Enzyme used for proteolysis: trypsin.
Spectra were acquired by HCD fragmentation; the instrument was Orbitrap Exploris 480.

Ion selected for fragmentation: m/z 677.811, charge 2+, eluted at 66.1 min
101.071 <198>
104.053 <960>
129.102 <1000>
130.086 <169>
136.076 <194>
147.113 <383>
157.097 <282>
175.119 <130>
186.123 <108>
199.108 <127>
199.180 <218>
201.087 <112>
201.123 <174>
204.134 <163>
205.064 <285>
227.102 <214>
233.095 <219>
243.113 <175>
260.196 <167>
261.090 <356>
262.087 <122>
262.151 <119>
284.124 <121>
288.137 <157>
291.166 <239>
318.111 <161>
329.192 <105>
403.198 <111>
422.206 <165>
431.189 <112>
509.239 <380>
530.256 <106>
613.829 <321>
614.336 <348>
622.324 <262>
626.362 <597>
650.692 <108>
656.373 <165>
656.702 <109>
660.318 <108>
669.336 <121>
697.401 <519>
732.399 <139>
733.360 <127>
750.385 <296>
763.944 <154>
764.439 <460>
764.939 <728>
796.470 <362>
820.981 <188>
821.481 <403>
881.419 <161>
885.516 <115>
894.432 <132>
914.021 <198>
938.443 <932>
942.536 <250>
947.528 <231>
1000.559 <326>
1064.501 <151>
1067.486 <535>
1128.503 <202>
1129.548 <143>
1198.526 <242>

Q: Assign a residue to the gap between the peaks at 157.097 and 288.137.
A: With a residue mass of 131.040, methionine (M) matches the gap of 131.040.

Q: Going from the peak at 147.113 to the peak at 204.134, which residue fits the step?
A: The observed gap, 57.021, agrees with the residue mass of glycine (G), 57.021.

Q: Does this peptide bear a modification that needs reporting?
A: None to report.

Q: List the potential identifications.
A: GVMEGMQLSMSGK (99%)

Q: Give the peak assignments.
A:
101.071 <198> [immonium Q]
104.053 <960> [immonium M]
129.102 <1000> [a2]
130.086 <169> [y1-NH3]
136.076 <194> [unassigned]
147.113 <383> [y1]
157.097 <282> [b2]
175.119 <130> [unassigned]
186.123 <108> [y2-H2O]
199.108 <127> [unassigned]
199.180 <218> [unassigned]
201.087 <112> [unassigned]
201.123 <174> [unassigned]
204.134 <163> [y2]
205.064 <285> [unassigned]
227.102 <214> [unassigned]
233.095 <219> [unassigned]
243.113 <175> [unassigned]
260.196 <167> [unassigned]
261.090 <356> [unassigned]
262.087 <122> [unassigned]
262.151 <119> [unassigned]
284.124 <121> [unassigned]
288.137 <157> [b3]
291.166 <239> [y3]
318.111 <161> [MEG internal]
329.192 <105> [unassigned]
403.198 <111> [unassigned]
422.206 <165> [y4]
431.189 <112> [unassigned]
509.239 <380> [y5]
530.256 <106> [unassigned]
613.829 <321> [unassigned]
614.336 <348> [unassigned]
622.324 <262> [y6]
626.362 <597> [unassigned]
650.692 <108> [unassigned]
656.373 <165> [unassigned]
656.702 <109> [unassigned]
660.318 <108> [unassigned]
669.336 <121> [unassigned]
697.401 <519> [unassigned]
732.399 <139> [unassigned]
733.360 <127> [y7-NH3]
750.385 <296> [y7]
763.944 <154> [unassigned]
764.439 <460> [unassigned]
764.939 <728> [unassigned]
796.470 <362> [unassigned]
820.981 <188> [unassigned]
821.481 <403> [unassigned]
881.419 <161> [y8]
885.516 <115> [unassigned]
894.432 <132> [unassigned]
914.021 <198> [unassigned]
938.443 <932> [y9]
942.536 <250> [unassigned]
947.528 <231> [unassigned]
1000.559 <326> [unassigned]
1064.501 <151> [unassigned]
1067.486 <535> [y10]
1128.503 <202> [unassigned]
1129.548 <143> [unassigned]
1198.526 <242> [y11]

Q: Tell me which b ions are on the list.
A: b2 and b3.

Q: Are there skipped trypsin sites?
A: Zero missed sites.

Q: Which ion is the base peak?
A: The peak at m/z 129.102 is the ion a2, which here means the first 2 residues (GV), charge 1+, minus CO.

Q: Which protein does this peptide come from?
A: Chaperone protein DnaJ (dnaJ, A0A139KYK7, Bacteroides intestinalis), residues 243 to 255.